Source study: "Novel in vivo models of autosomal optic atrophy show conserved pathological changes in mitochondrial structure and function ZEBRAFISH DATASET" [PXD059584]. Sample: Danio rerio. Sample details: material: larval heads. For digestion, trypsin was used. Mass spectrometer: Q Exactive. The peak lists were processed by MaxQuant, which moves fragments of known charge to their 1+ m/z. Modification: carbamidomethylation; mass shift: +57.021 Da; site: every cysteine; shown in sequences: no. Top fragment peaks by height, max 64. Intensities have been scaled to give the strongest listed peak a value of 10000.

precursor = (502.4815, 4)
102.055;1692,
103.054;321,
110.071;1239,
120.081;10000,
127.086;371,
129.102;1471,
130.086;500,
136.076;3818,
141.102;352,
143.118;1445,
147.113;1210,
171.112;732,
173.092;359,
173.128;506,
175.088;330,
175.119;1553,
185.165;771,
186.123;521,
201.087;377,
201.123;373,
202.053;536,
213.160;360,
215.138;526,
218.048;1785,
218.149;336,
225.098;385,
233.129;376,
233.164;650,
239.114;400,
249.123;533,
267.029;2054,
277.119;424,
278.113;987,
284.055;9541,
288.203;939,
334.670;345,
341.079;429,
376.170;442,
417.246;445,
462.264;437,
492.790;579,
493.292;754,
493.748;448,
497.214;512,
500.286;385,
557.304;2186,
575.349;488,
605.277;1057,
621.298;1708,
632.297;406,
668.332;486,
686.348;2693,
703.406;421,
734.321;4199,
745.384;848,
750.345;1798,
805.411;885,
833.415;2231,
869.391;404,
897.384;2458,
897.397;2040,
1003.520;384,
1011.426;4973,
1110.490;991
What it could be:
* THHSAAEYNVFEGM[+15.9949]ELR, probability 99%
PTMs: oxidation on M14
Chemical formula: C86H127N25O29S
Precursor error: +0.8 ppm
Backbone bonds with an ion: 12 of 16
From protein: Dihydropyrimidinase-related protein 3 (dpysl3, Q52PJ5)
Protein positions: 424-440
Species: Danio rerio
Measured neutral mass: 2005.897 Da
Order not fixed by the main ion series: T1-H2, S4-A6, G13-M14
Peak annotations: imm(E) = 102.055, imm(H) = 110.071, imm(F) = 120.081, imm(Y) = 136.076, AE-CO internal = 173.092, y1 = 175.119, AE internal = 201.087, HS internal = 225.098, b2 = 239.114, FE-CO internal = 249.123, FE internal = 277.119, YN internal = 278.113, y2 = 288.203, b3 = 376.170, y3 = 417.246, b9-H2O(2+) = 497.214, y4-CH4SO = 500.286, y5-CH4SO = 557.304, b6 = 605.277, y5 = 621.298, y6-CH4SO = 686.348, b7 = 734.321, y6 = 750.345, y7-CH4SO = 833.415, a8 = 869.391, b8 = 897.384, b9 = 1011.426, b10 = 1110.490